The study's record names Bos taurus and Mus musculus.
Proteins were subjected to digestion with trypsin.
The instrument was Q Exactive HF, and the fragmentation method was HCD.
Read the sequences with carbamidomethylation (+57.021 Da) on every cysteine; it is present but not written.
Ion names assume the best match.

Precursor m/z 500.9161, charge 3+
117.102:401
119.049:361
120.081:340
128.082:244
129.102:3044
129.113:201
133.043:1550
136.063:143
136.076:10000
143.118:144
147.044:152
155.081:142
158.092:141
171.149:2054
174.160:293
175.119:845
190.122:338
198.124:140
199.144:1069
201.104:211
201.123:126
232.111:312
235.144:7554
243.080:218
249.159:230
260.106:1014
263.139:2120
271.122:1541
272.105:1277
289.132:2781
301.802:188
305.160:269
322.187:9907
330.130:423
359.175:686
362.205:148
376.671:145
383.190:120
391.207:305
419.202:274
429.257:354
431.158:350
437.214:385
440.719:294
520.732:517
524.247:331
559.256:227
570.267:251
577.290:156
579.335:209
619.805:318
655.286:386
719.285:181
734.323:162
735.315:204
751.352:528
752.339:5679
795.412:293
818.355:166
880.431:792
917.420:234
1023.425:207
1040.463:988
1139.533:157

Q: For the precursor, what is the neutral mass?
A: Taking the proton mass 1.00728 off the m/z and then multiplying by 3 gives 1499.726 Da.

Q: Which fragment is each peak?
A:
F immonium: 120.081
R immonium: 129.113
C(cam) immonium: 133.043
Y immonium: 136.076
y1-NH3: 158.092
internal-VV-CO: 171.149
y1: 175.119
internal-VV: 199.144
internal-VC-CO: 232.111
a2: 235.144
internal-VC: 260.106
b2: 263.139
internal-CK: 289.132
y2-NH3: 305.160
y2: 322.187
internal-VVC: 359.175
b3: 362.205
y6++: 376.671
y3-H2O: 419.202
internal-PMSN(deam): 431.158
y3: 437.214
y7++: 440.719
y8++: 520.732
y4: 524.247
y9++: 570.267
y10++: 619.805
y5: 655.286
y6-H2O: 734.323
y6-NH3: 735.315
y6: 752.339
y7: 880.431
y8-NH3: 1023.425
y8: 1040.463
y9: 1139.533

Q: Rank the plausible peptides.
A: YVVVCKPMSN(deam)FR (99%)

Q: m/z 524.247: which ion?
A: m/z 524.247 is assigned as y4, that is, the last 4 residues (SNFR), charge 1+.